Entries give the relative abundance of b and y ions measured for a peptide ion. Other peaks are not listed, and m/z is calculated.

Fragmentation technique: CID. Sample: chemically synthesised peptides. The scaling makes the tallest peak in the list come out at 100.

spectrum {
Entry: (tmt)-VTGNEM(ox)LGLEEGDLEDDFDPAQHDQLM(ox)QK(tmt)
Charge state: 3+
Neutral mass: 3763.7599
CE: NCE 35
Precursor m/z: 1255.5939
mz & Relative intensity & annotation \\
720.877 & 100 & y10^2 \\
909.438 & 20 & y13^2 \\
1590.752 & 17 & b13 \\
851.925 & 12 & y12^2 \\
1088.015 & 12 & y16^2 \\
1437.135 & 11 & b24^2 \\
1144.598 & 9 & y7 \\
1947.906 & 9 & b16 \\
877.429 & 8 & b6 \\
1007.539 & 8 & y6 \\
1174.039 & 8 & y18^2 \\
1289.661 & 8 & b10 \\
1418.703 & 8 & b11 \\
1440.747 & 8 & y10 \\
1695.253 & 8 & b28^2 \\
892.512 & 6 & y5 \\
1160.618 & 6 & b9 \\
1379.621 & 6 & b23^2 \\
1388.135 & 6 & y22^2 \\
1718.771 & 6 & y28^2 \\
504.334 & 5 & y2 \\
572.803 & 5 & y7^2 \\
651.370 & 5 & y3 \\
730.393 & 5 & b5 \\
966.952 & 5 & y14^2 \\
990.513 & 5 & b7 \\
1501.164 & 5 & b25^2 \\
1518.194 & 5 & y24^2 \\
376.276 & 3 & y1 \\
764.454 & 3 & y4 \\
1031.473 & 3 & y15^2 \\
1047.534 & 3 & b8 \\
1145.528 & 3 & y17^2 \\
1238.560 & 3 & y19^2 \\
1359.624 & 3 & y21^2 \\
1557.706 & 3 & b26^2 \\
1631.224 & 3 & b27^2 \\
1668.248 & 3 & y27^2 \\
1703.836 & 3 & b14 \\
1832.879 & 3 & b15 \\
487.308 & 2 & b3 \\
636.832 & 2 & y8^2 \\
778.390 & 2 & y11^2 \\
1303.082 & 2 & y20^2 \\
1639.737 & 2 & y26^2 \\
}

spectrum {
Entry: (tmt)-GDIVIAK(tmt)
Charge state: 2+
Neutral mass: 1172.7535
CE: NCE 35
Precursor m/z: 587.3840
mz & Relative intensity & annotation \\
402.219 & 100 & b2 \\
772.549 & 79 & y5 \\
560.397 & 39 & y3 \\
614.371 & 30 & b4 \\
447.313 & 29 & y2 \\
659.465 & 27 & y4 \\
515.303 & 26 & b3 \\
376.276 & 23 & y1 \\
727.455 & 22 & b5 \\
798.492 & 14 & b6 \\
444.292 & 13 & y6^2 \\
330.236 & 6 & y4^2 \\
887.576 & 6 & y6 \\
287.192 & 4 & b1 \\
}

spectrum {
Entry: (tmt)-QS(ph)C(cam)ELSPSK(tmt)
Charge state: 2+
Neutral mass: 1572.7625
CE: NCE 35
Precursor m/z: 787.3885
mz & Relative intensity & annotation \\
560.361 & 100 & y3 \\
647.393 & 70 & y4 \\
1049.550 & 62 & y7 \\
760.477 & 49 & y5 \\
927.384 & 43 & b5 \\
376.276 & 27 & y1 \\
814.300 & 21 & b4 \\
358.229 & 17 & b1 \\
889.519 & 14 & y6 \\
1216.548 & 9 & y8 \\
1014.417 & 8 & b6 \\
463.308 & 6 & y2 \\
525.227 & 6 & b2 \\
1198.501 & 5 & b8 \\
445.263 & 3 & y6^2 \\
685.258 & 3 & b3 \\
1111.469 & 2 & b7 \\
}

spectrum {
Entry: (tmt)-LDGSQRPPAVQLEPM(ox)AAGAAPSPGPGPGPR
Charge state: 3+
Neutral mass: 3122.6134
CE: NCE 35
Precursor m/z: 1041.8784
mz & Relative intensity & annotation \\
810.949 & 100 & b13^2 \\
918.479 & 59 & y10 \\
1071.044 & 32 & y23^2 \\
1333.677 & 32 & y28^2 \\
1103.578 & 30 & b20^2 \\
989.516 & 24 & y11 \\
1004.030 & 24 & b17^2 \\
1117.575 & 24 & y13 \\
1620.891 & 24 & b13 \\
458.281 & 22 & b2 \\
689.886 & 22 & b11^2 \\
1503.737 & 19 & y17 \\
968.512 & 16 & b16^2 \\
1068.059 & 16 & b19^2 \\
734.394 & 14 & y8 \\
746.428 & 14 & b12^2 \\
1119.570 & 14 & y24^2 \\
1188.612 & 14 & y14 \\
752.372 & 11 & y17^2 \\
1022.518 & 11 & y22^2 \\
1259.649 & 11 & y15 \\
886.494 & 8 & b6 \\
932.993 & 8 & b15^2 \\
1195.620 & 8 & b22^2 \\
859.475 & 5 & b14^2 \\
1060.553 & 5 & y12 \\
1272.658 & 5 & b24^2 \\
1391.190 & 5 & y29^2 \\
1491.848 & 5 & b12 \\
625.856 & 3 & b10^2 \\
1261.650 & 3 & y26^2 \\
1378.764 & 3 & b11 \\
}

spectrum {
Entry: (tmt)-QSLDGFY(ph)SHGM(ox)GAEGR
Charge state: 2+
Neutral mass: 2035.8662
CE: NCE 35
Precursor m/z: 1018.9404
mz & Relative intensity & annotation \\
673.372 & 100 & b4 \\
1364.509 & 60 & y12 \\
917.389 & 8 & y9 \\
558.345 & 6 & b3 \\
693.298 & 6 & y7 \\
877.462 & 6 & b6 \\
358.229 & 5 & b1 \\
672.795 & 5 & b9^2 \\
701.306 & 5 & b10^2 \\
830.357 & 5 & y8 \\
1344.582 & 5 & b9 \\
1479.536 & 5 & y13 \\
445.261 & 4 & b2 \\
730.393 & 4 & b5 \\
1120.491 & 4 & b7 \\
1160.419 & 4 & y10 \\
1679.652 & 4 & y15 \\
1805.740 & 4 & b14 \\
489.242 & 3 & y5 \\
903.374 & 3 & b14^2 \\
931.885 & 3 & b15^2 \\
361.183 & 2 & y3 \\
432.220 & 2 & y4 \\
636.277 & 2 & y6 \\
654.247 & 2 & y11^2 \\
774.823 & 2 & b11^2 \\
840.330 & 2 & y15^2 \\
1207.523 & 2 & b8 \\
1307.487 & 2 & y11 \\
1401.604 & 2 & b10 \\
1548.639 & 2 & b11 \\
1592.620 & 2 & y14 \\
1862.762 & 2 & b15 \\
1676.698 & 1 & b13 \\
}

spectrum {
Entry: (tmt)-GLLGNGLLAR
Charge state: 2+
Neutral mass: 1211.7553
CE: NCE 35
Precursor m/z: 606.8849
mz & Relative intensity & annotation \\
854.530 & 100 & b7 \\
741.446 & 72 & b6 \\
700.410 & 71 & y7 \\
813.494 & 68 & y8 \\
967.614 & 62 & b8 \\
400.276 & 55 & b2 \\
1038.651 & 50 & b9 \\
513.360 & 44 & b3 \\
287.192 & 28 & b1 \\
926.578 & 23 & y9 \\
684.424 & 20 & b5 \\
570.381 & 16 & b4 \\
529.346 & 15 & y5 \\
175.119 & 10 & y1 \\
643.389 & 9 & y6 \\
359.240 & 6 & y3 \\
246.156 & 4 & y2 \\
472.324 & 3 & y4 \\
463.793 & 1 & y9^2 \\
}

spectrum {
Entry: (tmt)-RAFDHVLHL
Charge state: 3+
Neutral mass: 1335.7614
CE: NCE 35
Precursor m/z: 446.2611
mz & Relative intensity & annotation \\
534.811 & 100 & b7^2 \\
360.206 & 97 & b4^2 \\
478.269 & 50 & b6^2 \\
603.341 & 39 & b8^2 \\
618.372 & 22 & y5 \\
269.161 & 18 & y2 \\
428.735 & 15 & b5^2 \\
382.245 & 9 & y3 \\
604.377 & 7 & b3 \\
719.404 & 6 & b4 \\
}